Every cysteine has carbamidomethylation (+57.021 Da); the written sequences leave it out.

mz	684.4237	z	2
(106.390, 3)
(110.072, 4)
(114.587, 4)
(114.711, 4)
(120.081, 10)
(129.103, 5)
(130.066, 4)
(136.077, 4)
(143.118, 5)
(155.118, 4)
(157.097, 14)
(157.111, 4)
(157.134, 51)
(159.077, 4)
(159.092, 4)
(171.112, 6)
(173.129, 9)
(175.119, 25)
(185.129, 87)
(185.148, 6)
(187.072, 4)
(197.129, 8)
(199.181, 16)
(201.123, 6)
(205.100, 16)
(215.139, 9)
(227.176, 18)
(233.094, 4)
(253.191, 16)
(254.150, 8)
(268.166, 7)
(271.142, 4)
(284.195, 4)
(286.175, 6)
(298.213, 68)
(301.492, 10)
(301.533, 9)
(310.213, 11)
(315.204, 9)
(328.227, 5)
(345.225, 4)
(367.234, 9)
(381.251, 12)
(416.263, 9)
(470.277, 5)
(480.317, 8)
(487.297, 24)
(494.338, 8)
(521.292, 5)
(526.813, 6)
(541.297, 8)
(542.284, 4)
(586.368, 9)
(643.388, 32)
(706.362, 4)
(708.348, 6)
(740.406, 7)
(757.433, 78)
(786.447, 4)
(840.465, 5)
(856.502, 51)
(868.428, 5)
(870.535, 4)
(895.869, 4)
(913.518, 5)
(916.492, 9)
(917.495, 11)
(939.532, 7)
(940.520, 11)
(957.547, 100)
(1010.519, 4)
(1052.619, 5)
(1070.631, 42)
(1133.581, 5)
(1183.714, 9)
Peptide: ALLLTVNGVAAGLR (very strong)
Mods: none | Chemical formula: C61H110N18O17 | Calculated mass: 1366.8296 Da | Backbone bonds with an ion: 11 of 13 | Taxon: Streptomyces peucetius | Residues whose order the peaks leave open: A1-L2, G12-L13
Peaks accounted for: 129.103 (internal GV-CO) | 143.118 (internal VA-CO) | 157.097 (internal GV) | 157.134 (a2) | 171.112 (internal VA) | 173.129 (internal TV-CO) | 175.119 (y1) | 185.129 (b2) | 197.129 (internal LT-H2O) | 199.181 (internal LL-CO) | 201.123 (internal TV) | 215.139 (internal LT) | 227.176 (internal LL) | 271.142 (internal VNG) | 298.213 (b3) | 345.225 (y3) | 416.263 (y4) | 470.277 (y5-NH3) | 487.297 (y5) | 494.338 (b5-H2O) | 526.813 (y11-H2O²⁺) | 586.368 (y6) | 643.388 (y7) | 740.406 (y8-NH3) | 757.433 (y8) | 856.502 (y9) | 939.532 (y10-H2O) | 940.520 (y10-NH3) | 957.547 (y10) | 1052.619 (y11-H2O) | 1070.631 (y11) | 1183.714 (y12)

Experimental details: Taxonomy: Streptomyces peucetius subsp. caesius. The proteins had been digested by trypsin. Which instrument and fragmentation? Q Exactive HF and HCD.